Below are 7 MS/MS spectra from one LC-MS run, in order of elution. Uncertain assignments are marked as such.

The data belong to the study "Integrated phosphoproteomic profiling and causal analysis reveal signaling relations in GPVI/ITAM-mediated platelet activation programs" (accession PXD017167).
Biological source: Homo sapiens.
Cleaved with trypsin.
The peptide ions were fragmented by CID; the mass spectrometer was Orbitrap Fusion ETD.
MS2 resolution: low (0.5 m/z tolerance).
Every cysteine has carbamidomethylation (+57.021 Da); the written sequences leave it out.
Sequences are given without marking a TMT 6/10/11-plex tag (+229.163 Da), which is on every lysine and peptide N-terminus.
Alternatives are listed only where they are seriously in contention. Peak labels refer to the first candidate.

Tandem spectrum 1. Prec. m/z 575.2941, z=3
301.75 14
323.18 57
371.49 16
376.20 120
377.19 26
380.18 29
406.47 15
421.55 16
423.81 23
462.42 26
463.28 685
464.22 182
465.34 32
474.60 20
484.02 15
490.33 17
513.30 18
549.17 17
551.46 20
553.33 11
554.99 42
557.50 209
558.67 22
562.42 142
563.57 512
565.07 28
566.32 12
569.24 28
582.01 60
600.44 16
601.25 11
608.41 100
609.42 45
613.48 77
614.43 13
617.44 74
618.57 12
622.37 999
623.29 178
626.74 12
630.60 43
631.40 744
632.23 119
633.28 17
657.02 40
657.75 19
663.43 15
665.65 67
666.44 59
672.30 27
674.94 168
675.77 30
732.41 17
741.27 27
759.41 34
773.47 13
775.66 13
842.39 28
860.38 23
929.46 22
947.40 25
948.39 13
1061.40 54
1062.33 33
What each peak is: 376.20 (y1 +K), 463.28 (y2 +S), 672.30 (b3 +Y[Phospho]QA), 860.38 (b5 +ST), 947.40 (b6 +S), 1061.40 (b7 +N), 582.01 (b8²⁺ +T), 631.40 (b9²⁺ +V), 674.94 (b10²⁺ +S), 741.27 (b4-H2O), 842.39 (b5-H2O), 929.46 (b6-H2O), 622.37 (b9-H2O²⁺), 562.42 (y3 or y9²⁺), 377.19 (y1 13C), 464.22 (y2 13C), 948.39 (b6 13C), 1062.33 (b7 13C)
Peptide: Y[Phospho]QASTSNTVSK
Confidence: 99%
Mods: phosphorylation on Y1 | Error: +0.5 ppm | Bond coverage: 7 of 10

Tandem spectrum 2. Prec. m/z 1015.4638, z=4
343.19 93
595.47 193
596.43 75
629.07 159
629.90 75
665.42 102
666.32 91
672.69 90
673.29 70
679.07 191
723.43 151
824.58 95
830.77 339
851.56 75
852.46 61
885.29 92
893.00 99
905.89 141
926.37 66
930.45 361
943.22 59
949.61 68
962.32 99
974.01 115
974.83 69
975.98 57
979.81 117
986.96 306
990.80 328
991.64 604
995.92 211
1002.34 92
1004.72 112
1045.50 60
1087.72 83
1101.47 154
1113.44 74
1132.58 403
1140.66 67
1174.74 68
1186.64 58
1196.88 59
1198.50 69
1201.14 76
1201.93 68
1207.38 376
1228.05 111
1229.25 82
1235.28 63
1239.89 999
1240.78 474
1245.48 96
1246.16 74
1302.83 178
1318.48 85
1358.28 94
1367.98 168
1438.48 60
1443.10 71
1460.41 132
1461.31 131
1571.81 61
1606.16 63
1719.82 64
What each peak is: 665.42 (y6), 990.80 (y9 +PLD), 679.07 (y12²⁺ +PLR), 595.47 (y16³⁺), 943.22 (y17²⁺ +T), 629.07 (y17³⁺), 1245.48 (y21²⁺), 830.77 (y21³⁺), 1302.83 (y22²⁺ +D), 1460.41 (y25²⁺ +GEE), 974.01 (y25³⁺), 1207.38 (y31³⁺), 1239.89 (y32³⁺ +P), 343.19 (b1 +L), 723.43 (b5), 851.56 (b6 +Q), 1140.66 (b8 +CE), 1132.58 (b27³⁺), 1358.28 (y23-H2O²⁺)
Peptide: LPPGEQCEGEEDTEY[Phospho]MTPSSRPLRPLDTSQSSR
Confidence: 85%
Runners-up: LPPGEQCEGEEDT[Phospho]EYMTPSSRPLRPLDTSQSSR [5%]; LPPGEQCEGEEDTEYMT[Phospho]PSSRPLRPLDTSQSSR [5%]
The peaks do not settle the modification site.
Mods: phosphorylation on Y15 | Error: +0.6 ppm | Bond coverage: 12 of 32

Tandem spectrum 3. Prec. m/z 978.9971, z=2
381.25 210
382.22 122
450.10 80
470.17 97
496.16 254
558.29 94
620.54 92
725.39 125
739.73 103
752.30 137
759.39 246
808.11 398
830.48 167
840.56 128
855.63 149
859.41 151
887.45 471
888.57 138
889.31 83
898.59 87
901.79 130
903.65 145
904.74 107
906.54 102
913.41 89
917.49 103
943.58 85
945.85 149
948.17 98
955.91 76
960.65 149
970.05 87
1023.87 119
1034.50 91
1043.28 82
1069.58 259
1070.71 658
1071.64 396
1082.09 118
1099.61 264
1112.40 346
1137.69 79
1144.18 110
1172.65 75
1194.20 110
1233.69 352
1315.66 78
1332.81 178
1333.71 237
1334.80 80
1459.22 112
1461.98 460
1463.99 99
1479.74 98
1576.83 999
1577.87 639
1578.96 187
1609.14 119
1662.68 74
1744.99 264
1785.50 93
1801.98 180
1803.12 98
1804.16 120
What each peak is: nothing assigned
Peptide: unassigned

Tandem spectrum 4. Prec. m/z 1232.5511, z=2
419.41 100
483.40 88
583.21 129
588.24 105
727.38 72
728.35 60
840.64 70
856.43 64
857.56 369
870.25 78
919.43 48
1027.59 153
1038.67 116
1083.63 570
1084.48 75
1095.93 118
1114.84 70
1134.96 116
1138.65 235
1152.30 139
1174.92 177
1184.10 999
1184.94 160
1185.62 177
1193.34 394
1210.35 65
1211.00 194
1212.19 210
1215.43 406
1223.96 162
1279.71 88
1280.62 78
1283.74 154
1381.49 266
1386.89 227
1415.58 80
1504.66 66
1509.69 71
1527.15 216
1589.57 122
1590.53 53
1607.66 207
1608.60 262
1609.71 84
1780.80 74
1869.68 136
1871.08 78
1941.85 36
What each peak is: 1185.62 (y9), 1381.49 (y11 +PV), 1607.66 (y13 +PE), 919.43 (y15²⁺ +TE), 483.40 (b3 +GPV), 857.56 (b7), 1083.63 (b9 +PE), 1279.71 (b11 +PV), 1869.68 (b15), 1283.74 (y11-H3PO4), 1509.69 (y13-H3PO4), 1589.57 (y13-H2O), 870.25 (y15-H3PO4²⁺), 1084.48 (b9 13C), 1280.62 (b11 13C)
Peptide: GPVSGTEPEPVYS[Phospho]MEAADYR
Confidence: 50%
Runners-up: GPVSGTEPEPVY[Phospho]SMEAADYR [40%]
The peaks do not settle the modification site.

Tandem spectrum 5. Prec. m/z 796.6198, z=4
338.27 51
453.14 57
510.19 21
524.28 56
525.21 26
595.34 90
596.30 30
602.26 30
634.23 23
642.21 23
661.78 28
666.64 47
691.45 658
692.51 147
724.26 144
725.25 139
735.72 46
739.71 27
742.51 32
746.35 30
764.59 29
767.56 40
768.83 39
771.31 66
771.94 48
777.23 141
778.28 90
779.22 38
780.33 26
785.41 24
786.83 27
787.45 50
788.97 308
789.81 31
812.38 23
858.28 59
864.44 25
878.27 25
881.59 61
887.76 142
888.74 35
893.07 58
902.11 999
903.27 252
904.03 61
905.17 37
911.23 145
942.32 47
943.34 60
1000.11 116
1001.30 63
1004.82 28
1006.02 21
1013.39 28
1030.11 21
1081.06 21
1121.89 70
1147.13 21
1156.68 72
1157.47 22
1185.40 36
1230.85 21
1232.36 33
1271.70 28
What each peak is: 338.27 (y2 +YR), 453.14 (y3 +D), 524.28 (y4 +A), 595.34 (y5 +A), 724.26 (y6 +E), 1185.40 (y9 +Y[Phospho]SM), 691.45 (y11²⁺ +PV), 788.97 (b13²⁺), 902.11 (b15²⁺ +PE), 1000.11 (b17²⁺ +PV), 1271.70 (b10-H2O), 525.21 (y4 13C), 596.30 (y5 13C)
Peptide: AELSYRGPVSGTEPEPVY[Phospho]SMEAADYR
Confidence: 85%
Mods: phosphorylation on Y18 | Error: +1.0 ppm | Bond coverage: 8 of 25

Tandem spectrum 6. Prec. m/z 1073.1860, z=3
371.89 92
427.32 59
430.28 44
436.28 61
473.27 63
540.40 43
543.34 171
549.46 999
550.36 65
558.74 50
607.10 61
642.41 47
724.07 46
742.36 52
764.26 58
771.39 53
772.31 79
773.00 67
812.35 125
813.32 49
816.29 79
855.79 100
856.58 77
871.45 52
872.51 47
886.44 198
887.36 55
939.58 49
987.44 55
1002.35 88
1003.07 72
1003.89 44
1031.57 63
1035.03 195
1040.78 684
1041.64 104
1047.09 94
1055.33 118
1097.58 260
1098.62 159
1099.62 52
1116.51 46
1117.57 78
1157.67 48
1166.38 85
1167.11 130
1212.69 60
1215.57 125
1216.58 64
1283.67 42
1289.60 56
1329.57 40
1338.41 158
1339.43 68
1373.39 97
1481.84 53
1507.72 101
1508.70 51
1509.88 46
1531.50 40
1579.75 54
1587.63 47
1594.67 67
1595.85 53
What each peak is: 473.27 (y2 +PK), 742.36 (y4 +IR), 371.89 (y4²⁺), 871.45 (y5 +E), 436.28 (y5²⁺), 1097.58 (y7 +PE), 549.46 (y7²⁺), 1212.69 (y8 +D), 1283.67 (y9 +A), 642.41 (y9²⁺), 812.35 (y11²⁺ +PY[Phospho]), 855.79 (y12²⁺ +S), 1002.35 (y14²⁺ +YE), 1166.38 (y17²⁺ +TEV), 1289.60 (y19²⁺ +MD), 1338.41 (y20²⁺ +P), 430.28 (b2 +EA), 543.34 (b3 +L), 771.39 (b5 +PM), 886.44 (b6 +D), 987.44 (b7 +T), 1116.51 (b8 +E), 1215.57 (b9 +V), 1507.72 (b11 +YE), 1594.67 (b12 +S), 1373.39 (b21²⁺), 887.36 (b6 13C), 1098.62 (y7 13C), 1216.58 (b9 13C), 1595.85 (b12 13C)
Peptide: EALPMDTEVYESPY[Phospho]ADPEEIRPK
Confidence: 85%
Runners-up: EALPMDTEVYES[Phospho]PYADPEEIRPK [10%]
The peaks do not settle the modification site.
Mods: phosphorylation on Y14 | Error: +0.6 ppm | Bond coverage: 16 of 22

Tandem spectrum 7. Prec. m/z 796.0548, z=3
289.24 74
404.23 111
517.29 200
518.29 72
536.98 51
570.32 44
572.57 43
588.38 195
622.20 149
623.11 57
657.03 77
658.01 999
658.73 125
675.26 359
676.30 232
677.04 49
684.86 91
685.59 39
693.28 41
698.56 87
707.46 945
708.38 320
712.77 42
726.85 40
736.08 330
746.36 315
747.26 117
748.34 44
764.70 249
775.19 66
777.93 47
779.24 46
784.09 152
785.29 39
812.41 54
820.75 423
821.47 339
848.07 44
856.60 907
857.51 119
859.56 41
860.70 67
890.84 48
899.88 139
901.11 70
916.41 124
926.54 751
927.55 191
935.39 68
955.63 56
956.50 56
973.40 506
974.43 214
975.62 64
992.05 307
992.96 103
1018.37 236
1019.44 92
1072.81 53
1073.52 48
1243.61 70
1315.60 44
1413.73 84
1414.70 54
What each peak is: 289.24 (y2 +NR), 404.23 (y3 +D), 517.29 (y4 +L), 588.38 (y5 +A), 675.26 (y6 +S), 746.36 (y7 +A), 916.41 (y9 +GL), 973.40 (y10 +G), 536.98 (y11²⁺ +V), 684.86 (y14²⁺ +PQA), 1018.37 (b6), 1243.61 (b8 +PQ), 622.20 (b8²⁺), 1413.73 (b10 +AV), 707.46 (b10²⁺), 736.08 (b11²⁺ +G), 764.70 (b12²⁺ +G), 820.75 (b13²⁺ +L), 856.60 (b14²⁺ +A), 899.88 (b15²⁺ +S), 935.39 (b16²⁺ +A), 992.05 (b17²⁺ +L), 570.32 (y5-H2O), 956.50 (y10-NH3), 698.56 (b10-H2O²⁺), 726.85 (b11-H2O²⁺), 890.84 (b15-H2O²⁺), 926.54 (b16-H2O²⁺), 518.29 (y4 13C), 747.26 (y7 13C), 974.43 (y10 13C), 1019.44 (b6 13C), 1414.70 (b10 13C)
Peptide: TVTY[Phospho]EDPQAVGGLASALDNR
Confidence: 98%
Mods: phosphorylation on Y4 | Error: +0.4 ppm | Bond coverage: 12 of 19